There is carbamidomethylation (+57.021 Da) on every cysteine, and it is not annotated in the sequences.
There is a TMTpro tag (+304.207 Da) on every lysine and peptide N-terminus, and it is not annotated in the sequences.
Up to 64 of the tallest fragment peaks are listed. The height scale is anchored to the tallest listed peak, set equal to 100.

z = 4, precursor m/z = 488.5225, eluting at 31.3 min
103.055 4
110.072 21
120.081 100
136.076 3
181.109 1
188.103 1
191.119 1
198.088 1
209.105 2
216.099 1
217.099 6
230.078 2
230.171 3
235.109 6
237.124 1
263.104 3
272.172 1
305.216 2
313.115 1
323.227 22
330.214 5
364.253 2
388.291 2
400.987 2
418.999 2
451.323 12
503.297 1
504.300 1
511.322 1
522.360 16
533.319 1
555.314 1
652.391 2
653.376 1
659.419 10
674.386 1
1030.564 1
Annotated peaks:
  451.323 y1
  522.360 y2
  659.419 y3
  330.214 y3 2+
  181.109 internal HA-CO
  188.103 internal NT-CO
  198.088 internal NT-H2O
  209.105 internal HA
  216.099 internal NT
  217.099 internal SF-H2O
  230.078 internal DN
  235.109 internal SF
  110.072 imm. H
  120.081 imm. F
  136.076 imm. Y
  305.216 intact tag
Peptide: FDNTYSFIHAK, probability 90%
PTMs: only the fixed ones | Formula: C79[13C]14H137N17[15N]4O24 | Calculated monoisotopic mass: 1950.0496 Da | Error: +5.8 ppm | Backbone bonds with an ion: 3 of 10 | From protein: SEC14-like protein 2 (Sec14l2, Q99J08) | Protein positions: 365-375 | Order taken from the database: F1-I8

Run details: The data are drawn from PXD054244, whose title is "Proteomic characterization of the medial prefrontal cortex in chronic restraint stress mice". The sample comes from Mus musculus. Conditions of this sample: material: medial prefrontal cortex. The proteins had been digested by trypsin. What were the spectra measured on? Orbitrap Fusion Lumos.